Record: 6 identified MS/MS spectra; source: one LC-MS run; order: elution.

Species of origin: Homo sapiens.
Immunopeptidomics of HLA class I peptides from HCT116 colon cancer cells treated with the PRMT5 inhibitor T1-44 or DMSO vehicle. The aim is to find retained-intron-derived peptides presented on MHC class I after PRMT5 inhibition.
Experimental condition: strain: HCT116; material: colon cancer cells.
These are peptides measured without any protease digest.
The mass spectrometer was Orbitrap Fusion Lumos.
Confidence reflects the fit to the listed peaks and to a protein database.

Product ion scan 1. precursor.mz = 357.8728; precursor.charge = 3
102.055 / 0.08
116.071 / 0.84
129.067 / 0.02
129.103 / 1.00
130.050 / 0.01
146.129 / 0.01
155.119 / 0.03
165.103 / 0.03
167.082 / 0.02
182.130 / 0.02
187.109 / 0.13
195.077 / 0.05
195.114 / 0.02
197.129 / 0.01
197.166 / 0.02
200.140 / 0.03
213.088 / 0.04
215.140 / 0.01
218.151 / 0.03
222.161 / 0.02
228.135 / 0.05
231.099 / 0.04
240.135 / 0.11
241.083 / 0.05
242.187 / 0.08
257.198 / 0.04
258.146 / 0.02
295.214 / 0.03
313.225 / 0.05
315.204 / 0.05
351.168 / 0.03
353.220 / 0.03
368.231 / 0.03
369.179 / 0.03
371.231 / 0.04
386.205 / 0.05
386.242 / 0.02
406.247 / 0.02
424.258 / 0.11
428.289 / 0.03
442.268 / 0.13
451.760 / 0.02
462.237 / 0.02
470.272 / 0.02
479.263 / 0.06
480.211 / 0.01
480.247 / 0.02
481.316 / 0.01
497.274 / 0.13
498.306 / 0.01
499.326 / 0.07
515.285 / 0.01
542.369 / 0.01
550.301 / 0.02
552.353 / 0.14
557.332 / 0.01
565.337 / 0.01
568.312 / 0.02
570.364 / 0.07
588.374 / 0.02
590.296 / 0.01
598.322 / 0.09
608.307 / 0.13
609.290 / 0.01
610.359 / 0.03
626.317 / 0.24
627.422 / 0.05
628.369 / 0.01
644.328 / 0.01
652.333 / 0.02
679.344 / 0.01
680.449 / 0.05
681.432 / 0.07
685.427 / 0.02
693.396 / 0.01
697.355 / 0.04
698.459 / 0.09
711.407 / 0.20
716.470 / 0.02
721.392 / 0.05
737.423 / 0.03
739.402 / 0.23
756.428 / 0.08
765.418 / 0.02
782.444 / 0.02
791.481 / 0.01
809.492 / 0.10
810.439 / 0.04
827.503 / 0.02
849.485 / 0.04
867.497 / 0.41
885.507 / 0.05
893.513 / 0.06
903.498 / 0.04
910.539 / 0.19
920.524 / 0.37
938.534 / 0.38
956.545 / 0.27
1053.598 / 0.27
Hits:
1. EEKKELKAP 0.99
Modifications: none; Chemical formula: C47H82N12O16; Monoisotopic mass: 1070.5972 Da; Bond coverage: 6 of 8
Peak annotations:
a(1) 102.055
y(1) 116.071
y(2) 187.109
a(2) 231.099
b(2)-H2O 241.083
b(4)(2+) 258.146
LKA internal 313.225
y(3) 315.204
KEL-H2O internal 353.220
EKK-H2O internal 368.231
b(3)-H2O 369.179
KEL internal 371.231
EKK internal 386.242
y(4) 428.289
ELKA internal 442.268
b(4)-H2O 497.274
KKEL internal 499.326
b(4) 515.285
y(5) 557.332
b(5)-H2O 626.317
b(5) 644.328
y(6) 685.427
b(6)-H2O 739.402
b(7)-H2O 867.497
b(7) 885.507
b(8)-H2O 938.534
b(8) 956.545

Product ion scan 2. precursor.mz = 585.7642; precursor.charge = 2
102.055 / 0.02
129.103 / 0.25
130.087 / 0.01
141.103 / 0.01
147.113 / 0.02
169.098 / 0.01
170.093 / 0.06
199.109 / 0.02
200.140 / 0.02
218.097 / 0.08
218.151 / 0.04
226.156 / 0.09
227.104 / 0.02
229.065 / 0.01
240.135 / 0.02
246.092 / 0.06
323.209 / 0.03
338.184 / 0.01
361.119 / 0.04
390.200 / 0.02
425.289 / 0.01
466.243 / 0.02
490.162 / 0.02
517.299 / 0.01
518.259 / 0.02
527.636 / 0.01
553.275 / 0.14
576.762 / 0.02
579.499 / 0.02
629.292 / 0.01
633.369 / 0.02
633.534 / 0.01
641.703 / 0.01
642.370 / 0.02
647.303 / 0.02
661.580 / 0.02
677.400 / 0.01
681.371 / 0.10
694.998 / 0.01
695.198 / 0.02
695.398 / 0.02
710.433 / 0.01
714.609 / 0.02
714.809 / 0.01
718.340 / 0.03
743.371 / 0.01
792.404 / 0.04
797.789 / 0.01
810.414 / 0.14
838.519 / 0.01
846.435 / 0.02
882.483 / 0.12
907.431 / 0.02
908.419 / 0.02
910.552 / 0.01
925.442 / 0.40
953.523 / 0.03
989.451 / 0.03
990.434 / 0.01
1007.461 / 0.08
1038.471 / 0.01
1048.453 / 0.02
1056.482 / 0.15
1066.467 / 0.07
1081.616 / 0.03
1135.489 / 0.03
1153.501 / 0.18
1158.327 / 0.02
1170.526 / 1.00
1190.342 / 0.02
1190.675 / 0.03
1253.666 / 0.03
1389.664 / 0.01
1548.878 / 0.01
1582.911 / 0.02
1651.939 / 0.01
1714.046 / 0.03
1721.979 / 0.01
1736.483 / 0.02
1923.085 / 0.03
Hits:
1. NMDEKSQRY 0.99
Modifications: none; Chemical formula: C47H75N15O18S; Monoisotopic mass: 1169.5135 Da; Bond coverage: 8 of 8
Peak annotations:
immonium E 102.055
a(2) 218.097
b(2)-NH3 229.065
b(2) 246.092
y(2) 338.184
b(3) 361.119
y(3) 466.243
b(4) 490.162
y(4) 553.275
prec-H2O(2+) 576.762
y(5) 681.371
y(6)-H2O 792.404
y(6) 810.414
y(7)-H2O 907.431
y(7)-NH3 908.419
y(7) 925.442
b(8) 989.451
y(8)-H2O 1038.471
y(8) 1056.482
prec 1170.526

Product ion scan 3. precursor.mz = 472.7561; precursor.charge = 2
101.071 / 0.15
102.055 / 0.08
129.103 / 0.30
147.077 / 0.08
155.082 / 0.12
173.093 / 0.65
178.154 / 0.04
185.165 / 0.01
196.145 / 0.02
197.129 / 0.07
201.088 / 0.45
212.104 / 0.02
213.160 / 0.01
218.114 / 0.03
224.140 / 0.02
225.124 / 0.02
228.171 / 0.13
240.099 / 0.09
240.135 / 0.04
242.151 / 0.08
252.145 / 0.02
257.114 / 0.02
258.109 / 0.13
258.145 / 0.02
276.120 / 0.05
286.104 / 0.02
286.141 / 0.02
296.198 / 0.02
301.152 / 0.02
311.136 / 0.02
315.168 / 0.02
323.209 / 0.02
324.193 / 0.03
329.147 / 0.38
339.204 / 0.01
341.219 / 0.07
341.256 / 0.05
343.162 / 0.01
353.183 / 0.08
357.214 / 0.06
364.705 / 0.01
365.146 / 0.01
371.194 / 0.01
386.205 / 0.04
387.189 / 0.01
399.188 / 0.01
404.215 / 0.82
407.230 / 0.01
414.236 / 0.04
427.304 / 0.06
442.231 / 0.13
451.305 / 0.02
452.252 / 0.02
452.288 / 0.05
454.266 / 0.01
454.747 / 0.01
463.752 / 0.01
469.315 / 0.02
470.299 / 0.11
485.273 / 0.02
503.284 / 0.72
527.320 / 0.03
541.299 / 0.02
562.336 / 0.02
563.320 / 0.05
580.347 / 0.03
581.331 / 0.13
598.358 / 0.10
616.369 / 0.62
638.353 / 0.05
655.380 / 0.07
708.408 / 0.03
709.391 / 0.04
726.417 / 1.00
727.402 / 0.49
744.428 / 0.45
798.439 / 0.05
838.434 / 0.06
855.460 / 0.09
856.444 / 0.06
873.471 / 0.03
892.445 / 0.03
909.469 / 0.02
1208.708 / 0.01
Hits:
1. AEQLVKEGA 0.99
Modifications: none; Chemical formula: C40H69N11O15; Monoisotopic mass: 943.4975 Da; Bond coverage: 8 of 8
Peak annotations:
immonium Q 101.071
immonium E 102.055
y(2) 147.077
a(2) 173.093
LV-CO internal 185.165
b(2) 201.088
LV internal 213.160
VK internal 228.171
KE-H2O internal 240.135
QL internal 242.151
y(5)(2+) 252.145
y(3)-H2O 258.109
KE internal 258.145
y(3) 276.120
a(3) 301.152
b(3)-H2O 311.136
KEG internal 315.168
b(3) 329.147
VKE-H2O internal 339.204
QLV internal 341.219
LVK internal 341.256
EQL-H2O internal 353.183
VKE internal 357.214
EQL internal 371.194
y(4)-H2O 386.205
y(4)-NH3 387.189
y(4) 404.215
a(4) 414.236
b(4) 442.231
prec-H2O(2+) 463.752
QLVK internal 469.315
LVKE internal 470.299
y(5)-H2O 485.273
y(5) 503.284
b(5) 541.299
y(6)-H2O 598.358
y(6) 616.369
y(7)-H2O 726.417
y(7)-NH3 727.402
y(7) 744.428
b(7) 798.439
b(8)-NH3 838.434
b(8) 855.460
y(8)-NH3 856.444
y(8) 873.471

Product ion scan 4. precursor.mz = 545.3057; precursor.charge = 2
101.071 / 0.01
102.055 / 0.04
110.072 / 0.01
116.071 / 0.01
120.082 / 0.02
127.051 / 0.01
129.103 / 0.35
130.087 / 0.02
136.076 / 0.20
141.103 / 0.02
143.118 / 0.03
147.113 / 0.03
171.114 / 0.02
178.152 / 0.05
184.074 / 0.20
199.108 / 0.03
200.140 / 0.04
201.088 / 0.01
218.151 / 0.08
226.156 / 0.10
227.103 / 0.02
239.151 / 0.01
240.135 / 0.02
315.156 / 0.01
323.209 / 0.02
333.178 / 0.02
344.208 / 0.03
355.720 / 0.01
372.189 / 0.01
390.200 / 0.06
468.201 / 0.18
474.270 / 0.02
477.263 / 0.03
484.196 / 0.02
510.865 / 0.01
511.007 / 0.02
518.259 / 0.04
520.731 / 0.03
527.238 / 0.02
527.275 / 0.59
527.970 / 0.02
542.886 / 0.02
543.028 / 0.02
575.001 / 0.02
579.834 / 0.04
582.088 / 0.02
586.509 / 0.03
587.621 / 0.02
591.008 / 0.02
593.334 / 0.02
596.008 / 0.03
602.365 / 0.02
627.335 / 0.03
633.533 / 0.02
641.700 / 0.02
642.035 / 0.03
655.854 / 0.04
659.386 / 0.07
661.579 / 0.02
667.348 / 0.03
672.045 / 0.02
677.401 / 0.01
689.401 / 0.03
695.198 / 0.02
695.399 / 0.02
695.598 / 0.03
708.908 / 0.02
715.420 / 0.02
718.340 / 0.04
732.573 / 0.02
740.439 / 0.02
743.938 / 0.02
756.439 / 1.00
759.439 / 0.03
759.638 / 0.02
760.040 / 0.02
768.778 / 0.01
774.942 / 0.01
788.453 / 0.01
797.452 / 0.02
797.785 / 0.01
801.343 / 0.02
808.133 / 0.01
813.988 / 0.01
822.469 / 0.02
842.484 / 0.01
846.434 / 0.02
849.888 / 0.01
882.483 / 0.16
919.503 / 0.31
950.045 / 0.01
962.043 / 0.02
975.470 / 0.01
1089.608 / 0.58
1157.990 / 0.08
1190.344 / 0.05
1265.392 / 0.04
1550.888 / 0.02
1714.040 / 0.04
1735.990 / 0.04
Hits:
1. GLYPGKVREA 0.99
Modifications: none; Chemical formula: C49H80N14O14; Monoisotopic mass: 1088.5978 Da; Bond coverage: 6 of 9
Peak annotations:
immonium E 102.055
immonium Y 136.076
a(2) 143.118
b(2) 171.114
y(2)-H2O 201.088
y(4) 474.270
y(5) 602.365
y(6) 659.386
b(7) 715.420
y(7) 756.439
y(8) 919.503
prec 1089.608

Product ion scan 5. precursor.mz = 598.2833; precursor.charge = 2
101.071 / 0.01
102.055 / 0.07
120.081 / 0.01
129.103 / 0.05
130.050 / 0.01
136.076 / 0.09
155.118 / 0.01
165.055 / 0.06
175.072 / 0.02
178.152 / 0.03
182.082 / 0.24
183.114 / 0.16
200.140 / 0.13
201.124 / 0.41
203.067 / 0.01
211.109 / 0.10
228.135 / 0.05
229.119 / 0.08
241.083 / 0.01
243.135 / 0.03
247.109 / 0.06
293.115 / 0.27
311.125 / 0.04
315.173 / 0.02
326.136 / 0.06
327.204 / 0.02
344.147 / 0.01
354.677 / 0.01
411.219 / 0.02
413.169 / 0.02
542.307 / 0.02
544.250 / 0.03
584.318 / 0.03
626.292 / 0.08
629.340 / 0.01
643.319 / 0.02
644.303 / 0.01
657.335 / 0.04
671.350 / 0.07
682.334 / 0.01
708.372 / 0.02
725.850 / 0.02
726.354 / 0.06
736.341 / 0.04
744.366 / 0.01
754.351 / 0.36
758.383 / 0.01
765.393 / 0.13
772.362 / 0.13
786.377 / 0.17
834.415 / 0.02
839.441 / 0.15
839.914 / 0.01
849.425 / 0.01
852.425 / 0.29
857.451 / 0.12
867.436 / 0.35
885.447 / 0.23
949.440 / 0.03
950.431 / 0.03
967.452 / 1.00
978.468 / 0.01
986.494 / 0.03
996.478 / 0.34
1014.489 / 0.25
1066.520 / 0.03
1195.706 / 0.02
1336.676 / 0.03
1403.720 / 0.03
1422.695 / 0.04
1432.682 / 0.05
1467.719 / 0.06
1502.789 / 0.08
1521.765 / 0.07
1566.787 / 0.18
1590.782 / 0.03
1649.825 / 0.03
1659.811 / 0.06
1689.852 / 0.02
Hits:
1. EVDSGRQIEY 0.99
Modifications: none; Chemical formula: C50H78N14O20; Monoisotopic mass: 1194.5517 Da; Bond coverage: 9 of 9
Peak annotations:
immonium Q 101.071
a(1) 102.055
immonium Y 136.076
DS-CO internal 175.072
y(1) 182.082
a(2) 201.124
DS internal 203.067
b(2)-H2O 211.109
b(2) 229.119
IE internal 243.135
y(2)-H2O 293.115
y(2) 311.125
b(3)-H2O 326.136
b(3) 344.147
b(4)-H2O 413.169
b(6)-H2O 626.292
b(6) 644.303
y(5) 708.372
a(7) 744.366
b(7)-H2O 754.351
y(6) 765.393
b(7) 772.362
y(7)-H2O 834.415
y(7) 852.425
a(8) 857.451
b(8)-H2O 867.436
b(8) 885.447
y(8)-H2O 949.440
y(8)-NH3 950.431
y(8) 967.452
a(9) 986.494
b(9)-H2O 996.478
b(9) 1014.489
y(9) 1066.520

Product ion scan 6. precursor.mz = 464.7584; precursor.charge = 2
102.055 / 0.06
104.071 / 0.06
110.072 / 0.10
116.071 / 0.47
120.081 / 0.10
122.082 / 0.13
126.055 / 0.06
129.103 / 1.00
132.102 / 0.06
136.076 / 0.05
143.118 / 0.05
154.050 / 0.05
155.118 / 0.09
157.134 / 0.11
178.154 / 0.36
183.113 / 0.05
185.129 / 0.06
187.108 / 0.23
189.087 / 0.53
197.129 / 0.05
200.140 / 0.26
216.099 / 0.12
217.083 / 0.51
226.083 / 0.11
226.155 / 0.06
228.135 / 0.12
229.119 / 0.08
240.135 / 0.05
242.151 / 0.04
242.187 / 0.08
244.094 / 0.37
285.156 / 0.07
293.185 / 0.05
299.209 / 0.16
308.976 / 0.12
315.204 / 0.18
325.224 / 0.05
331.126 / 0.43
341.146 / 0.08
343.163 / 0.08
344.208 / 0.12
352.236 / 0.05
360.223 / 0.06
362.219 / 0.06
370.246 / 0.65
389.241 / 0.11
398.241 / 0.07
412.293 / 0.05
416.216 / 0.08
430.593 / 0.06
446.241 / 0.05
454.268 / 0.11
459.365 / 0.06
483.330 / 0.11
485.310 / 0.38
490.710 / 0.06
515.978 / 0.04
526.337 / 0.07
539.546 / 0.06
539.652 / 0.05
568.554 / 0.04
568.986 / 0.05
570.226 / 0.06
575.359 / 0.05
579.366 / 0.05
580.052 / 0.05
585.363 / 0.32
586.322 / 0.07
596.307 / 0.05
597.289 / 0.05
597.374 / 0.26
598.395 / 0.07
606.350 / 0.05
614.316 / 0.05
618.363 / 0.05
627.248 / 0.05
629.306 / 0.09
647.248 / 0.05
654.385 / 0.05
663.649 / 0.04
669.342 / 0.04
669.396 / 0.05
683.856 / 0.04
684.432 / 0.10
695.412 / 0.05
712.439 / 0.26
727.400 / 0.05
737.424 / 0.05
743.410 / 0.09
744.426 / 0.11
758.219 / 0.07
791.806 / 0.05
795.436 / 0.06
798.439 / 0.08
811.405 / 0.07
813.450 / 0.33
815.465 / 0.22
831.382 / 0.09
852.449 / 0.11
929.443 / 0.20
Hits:
1. SENIGLKAP 0.99
Modifications: none; Chemical formula: C40H69N11O14; Monoisotopic mass: 927.5025 Da; Bond coverage: 6 of 8
Peak annotations:
immonium E 102.055
y(1) 116.071
y(2) 187.108
a(2) 189.087
b(2) 217.083
NIG internal 285.156
GLK internal 299.209
y(3) 315.204
b(3) 331.126
GLKA internal 370.246
NIGL internal 398.241
IGLK internal 412.293
y(5) 485.310
a(6) 586.322
b(6)-H2O 596.307
b(6)-NH3 597.289
y(6) 598.395
b(6) 614.316
y(7)-NH3 695.412
y(7) 712.439
b(8)-H2O 795.436
b(8) 813.450
Likely also present: NEVPVKEL, 2+, precursor 464.26. Ions: y(1) 132.102, b(2) 244.094, b(3) 343.163, y(3) 389.241, y(5) 585.363, y(6) 684.432